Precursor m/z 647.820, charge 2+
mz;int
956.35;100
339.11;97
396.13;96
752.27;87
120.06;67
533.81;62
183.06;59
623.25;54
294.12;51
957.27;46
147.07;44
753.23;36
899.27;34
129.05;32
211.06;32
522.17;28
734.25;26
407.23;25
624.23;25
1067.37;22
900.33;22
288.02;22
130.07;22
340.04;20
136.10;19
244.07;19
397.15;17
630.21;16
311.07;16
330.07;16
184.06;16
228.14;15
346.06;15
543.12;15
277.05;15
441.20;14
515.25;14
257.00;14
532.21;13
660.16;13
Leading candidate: [-17.0265]-QVQGFETDLFK
Match probability: 0.99
Modifications: cyclisation to pyroglutamate on the N-terminus | Matched intensity: 79% | From protein: Gelsolin-like domain-containing protein (A0A913WVK9) | Location: 129-139 | Neutral mass: 1293.625 Da | Stretches of unproven order: Q1-V2
Assignments:
| m/z | ion |
|---|---|
| 120.06 | imm. F |
| 129.05 | y1-H2O |
| 147.07 | y1 |
| 183.06 | a2 |
| 211.06 | b2 |
| 277.05 | y2-NH3 |
| 294.12 | y2 |
| 311.07 | a3 |
| 339.11 | b3 |
| 396.13 | b4 |
| 397.15 | b4 M+1 |
| 407.23 | y3 |
| 441.20 | y7-H2O(2+) |
| 515.25 | a5 |
| 522.17 | y4 |
| 543.12 | b5 |
| 623.25 | y5 |
| 624.23 | y5 M+1 |
| 734.25 | y6-H2O |
| 752.27 | y6 |
| 753.23 | y6 M+1 |
| 899.27 | y7 |
| 900.33 | y7 M+1 |
| 956.35 | y8 |
| 957.27 | y8 M+1 |
| 1067.37 | y9-NH3 |

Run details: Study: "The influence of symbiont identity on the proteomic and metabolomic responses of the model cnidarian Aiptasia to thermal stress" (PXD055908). Organism(s): Exaiptasia diaphana. Experimental condition: material: host tissue fraction (symbionts removed). Proteolytic enzyme: trypsin. Which instrument and fragmentation? Orbitrap Fusion Lumos and HCD. MS2 resolution: low (0.5 m/z tolerance).